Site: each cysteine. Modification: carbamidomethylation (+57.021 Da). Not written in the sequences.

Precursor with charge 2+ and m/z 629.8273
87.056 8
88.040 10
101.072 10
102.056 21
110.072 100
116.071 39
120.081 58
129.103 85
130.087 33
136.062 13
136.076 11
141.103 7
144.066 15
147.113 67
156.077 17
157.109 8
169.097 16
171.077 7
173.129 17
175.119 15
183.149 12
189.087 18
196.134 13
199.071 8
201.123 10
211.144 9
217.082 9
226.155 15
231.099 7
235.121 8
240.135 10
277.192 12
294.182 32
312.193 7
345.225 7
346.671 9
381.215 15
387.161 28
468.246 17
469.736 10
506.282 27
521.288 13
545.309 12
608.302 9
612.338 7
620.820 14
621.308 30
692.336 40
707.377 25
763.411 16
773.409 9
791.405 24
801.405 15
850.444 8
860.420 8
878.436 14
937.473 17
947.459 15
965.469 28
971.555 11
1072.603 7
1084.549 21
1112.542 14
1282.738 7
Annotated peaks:
| m/z | ion |
|---|---|
| 147.113 | y1+ +K |
| 294.182 | y2+ +F |
| 381.215 | y3+ +S |
| 468.246 | y4+ +S |
| 692.336 | b6+ |
| 346.671 | b6++ |
| 791.405 | b7+ +V |
| 878.436 | b8+ +S |
| 965.469 | b9+ +S |
| 1112.542 | b10+ +F |
| 129.103 | y1-H2O+ |
| 130.087 | y1-NH3+ |
| 860.420 | b8-H2O+ |
| 947.459 | b9-H2O+ |
| 763.411 | a7+ |
| 850.444 | a8+ |
| 937.473 | a9+ |
| 1084.549 | a10+ |
| 620.820 | prec-H2O++ |
| 102.056 | imm. E |
| 120.081 | imm. F |
| 136.076 | imm. Y |
Best candidate: RTEAYAVSSFK
Confidence: almost certain
Modified residues: none; Formula: C56H87N15O18; Share of listed intensity explained: 47%; Bonds covered: 5 of 10; Measured neutral mass: 1257.640 Da; Specificity: one end was not made by the enzyme

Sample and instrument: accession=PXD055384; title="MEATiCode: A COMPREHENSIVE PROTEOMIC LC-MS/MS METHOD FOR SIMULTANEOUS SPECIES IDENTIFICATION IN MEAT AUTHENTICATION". Enzyme: trypsin. Data were collected with HCD fragmentation on Q Exactive.